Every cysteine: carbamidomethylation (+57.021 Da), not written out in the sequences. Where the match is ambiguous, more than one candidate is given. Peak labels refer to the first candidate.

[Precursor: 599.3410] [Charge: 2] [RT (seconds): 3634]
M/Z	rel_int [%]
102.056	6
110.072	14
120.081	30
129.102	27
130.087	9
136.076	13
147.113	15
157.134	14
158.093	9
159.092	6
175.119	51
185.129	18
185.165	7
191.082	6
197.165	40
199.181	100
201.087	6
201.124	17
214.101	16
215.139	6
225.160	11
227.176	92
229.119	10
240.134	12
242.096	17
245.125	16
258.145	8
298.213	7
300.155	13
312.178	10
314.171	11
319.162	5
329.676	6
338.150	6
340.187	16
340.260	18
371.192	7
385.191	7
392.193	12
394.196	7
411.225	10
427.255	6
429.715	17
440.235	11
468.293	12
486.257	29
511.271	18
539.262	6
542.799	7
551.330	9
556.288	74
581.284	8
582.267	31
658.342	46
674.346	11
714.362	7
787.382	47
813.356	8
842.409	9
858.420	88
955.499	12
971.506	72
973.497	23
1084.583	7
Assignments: a2 at 199.181, b2 at 227.176, y7 at 858.420, y8 at 971.506, y1 at 175.119, y6 at 787.382, y5 at 658.342, Imm-F at 120.081, y8++ at 486.257, y4 at 511.271, internal LA at 185.129, b3 at 340.260, y7++ at 429.715, internal LA-CO at 157.134, Imm-H at 110.072, internal LAE at 314.171, y3 at 440.235, y2 at 312.178, y1-NH3 at 158.093, internal LLA at 298.213, y9++ at 542.799, y6-H2O++ at 385.191, y6++ at 394.196, y9 at 1084.583, Imm-E at 102.056, internal LLAE at 427.255, y5++ at 329.676, internal AE at 201.087
Ranking: {"LLLAEFAQHR": "99%"}
Mods: none
Elemental formula: C55H88N16O14
Monoisotopic mass: 1196.6666 Da
Error: +0.7 ppm
Bonds covered: 9 of 9
Protein match: BLOC-2 complex member HPS6 (HPS6, Q86YV9)
Organism: Homo sapiens
Order taken from the database: none

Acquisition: The sample analysed here came from Homo sapiens. Sample conditions: material: kidney tissue; method: LC-MS/MS, Q Exactive HF. The digesting enzyme was trypsin. Precursor fragmentation: HCD.